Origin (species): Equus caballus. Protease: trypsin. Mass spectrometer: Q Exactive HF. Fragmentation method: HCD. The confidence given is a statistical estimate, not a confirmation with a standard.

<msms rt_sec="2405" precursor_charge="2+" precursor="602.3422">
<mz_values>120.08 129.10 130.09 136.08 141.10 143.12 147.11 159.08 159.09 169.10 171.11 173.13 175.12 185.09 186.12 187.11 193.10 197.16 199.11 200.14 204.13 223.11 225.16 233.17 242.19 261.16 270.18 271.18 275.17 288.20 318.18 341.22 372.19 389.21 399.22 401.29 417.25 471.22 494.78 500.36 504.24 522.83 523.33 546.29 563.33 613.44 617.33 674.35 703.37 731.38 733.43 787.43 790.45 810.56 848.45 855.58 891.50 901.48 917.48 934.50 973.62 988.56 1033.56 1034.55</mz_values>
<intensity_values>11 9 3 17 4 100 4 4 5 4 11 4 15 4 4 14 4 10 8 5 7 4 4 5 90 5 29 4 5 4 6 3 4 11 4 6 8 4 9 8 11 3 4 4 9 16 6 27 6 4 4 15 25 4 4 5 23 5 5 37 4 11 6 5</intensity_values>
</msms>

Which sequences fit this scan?
* (cam)-LVFLGLDNAGK - high, 85%

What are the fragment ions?
a1	143.12
a2	242.19
y9	934.50
b2	270.18
y7	674.35
y8	787.43
y2-NH3	187.11
y5	504.24
y4	389.21
imm. F	120.08
b1	171.11
y1-H2O	129.10
b3	417.25
y2	204.13
internal-FLG	318.18
y6	617.33
y10	1033.56
y3	275.17
y9-NH3	917.48
internal-FL-CO	233.17
internal-FL	261.16
y1	147.11
y2-H2O	186.12
internal-LGLD	399.22
y4-NH3	372.19
y1-NH3	130.09

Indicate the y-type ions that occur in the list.
y1, y2, y3, y4, y5, y6, y7, y8, y9 and y10.

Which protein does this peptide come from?
small monomeric GTPase (SAR1B, F6QPV3), residues 28 to 38 (not unique: other genes encoding it, 2).